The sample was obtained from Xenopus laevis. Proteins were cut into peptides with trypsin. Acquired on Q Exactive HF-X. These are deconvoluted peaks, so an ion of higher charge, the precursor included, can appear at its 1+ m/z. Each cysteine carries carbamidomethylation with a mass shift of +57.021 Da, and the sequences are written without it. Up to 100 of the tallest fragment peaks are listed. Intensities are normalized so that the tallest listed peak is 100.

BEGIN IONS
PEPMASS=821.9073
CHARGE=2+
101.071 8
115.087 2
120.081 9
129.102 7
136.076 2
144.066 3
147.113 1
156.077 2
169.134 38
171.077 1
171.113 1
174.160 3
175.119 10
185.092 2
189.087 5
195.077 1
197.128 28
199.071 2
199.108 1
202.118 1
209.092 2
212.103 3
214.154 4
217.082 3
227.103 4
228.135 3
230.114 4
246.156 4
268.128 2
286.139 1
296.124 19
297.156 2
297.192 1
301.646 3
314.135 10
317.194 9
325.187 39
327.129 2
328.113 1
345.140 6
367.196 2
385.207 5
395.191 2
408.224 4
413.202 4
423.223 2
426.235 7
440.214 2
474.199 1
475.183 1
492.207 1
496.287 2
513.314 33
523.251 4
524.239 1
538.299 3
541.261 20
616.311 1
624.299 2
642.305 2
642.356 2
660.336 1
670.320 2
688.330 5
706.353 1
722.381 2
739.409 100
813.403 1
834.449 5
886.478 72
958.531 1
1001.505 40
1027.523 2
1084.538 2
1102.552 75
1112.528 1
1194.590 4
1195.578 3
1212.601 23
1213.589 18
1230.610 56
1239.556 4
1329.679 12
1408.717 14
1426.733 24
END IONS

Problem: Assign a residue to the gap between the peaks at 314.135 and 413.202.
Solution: The gap comes to 99.067. The residue that fits is valine (V), residue mass 99.068.

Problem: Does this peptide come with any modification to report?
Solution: None to report.

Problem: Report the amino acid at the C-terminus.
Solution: Arginine, i.e. R.

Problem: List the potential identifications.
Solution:
* DTPVQTDFPEPVAAR [99%]

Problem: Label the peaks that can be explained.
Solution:
101.071 → Imm-Q
120.081 → Imm-F
169.134 → int. PV-CO
171.113 → int. VA
175.119 → y1
189.087 → a2
197.128 → int. PV
199.071 → b2-H2O
199.108 → int. TP
202.118 → int. QT-CO
209.092 → int. PE-H2O
212.103 → int. QT-H2O
217.082 → b2
227.103 → int. PE
228.135 → int. VQ
230.114 → int. QT
246.156 → y2
286.139 → a3
296.124 → b3-H2O
314.135 → b3
317.194 → y3
325.187 → int. PVQ
327.129 → int. QTD-H2O
345.140 → int. QTD
385.207 → a4
395.191 → b4-H2O
413.202 → b4
423.223 → int. PEPV
426.235 → int. TPVQ
492.207 → int. QTDF
496.287 → y5-NH3
513.314 → y5
523.251 → b5-H2O
524.239 → b5-NH3
541.261 → b5
624.299 → b6-H2O
642.305 → b6
642.356 → y6
688.330 → int. PVQTDF
722.381 → y7-NH3
739.409 → y7
886.478 → y8
1001.505 → y9
1084.538 → y10-H2O
1102.552 → y10
1212.601 → y11-H2O
1213.589 → y11-NH3
1230.610 → y11
1329.679 → y12
1408.717 → y13-H2O
1426.733 → y13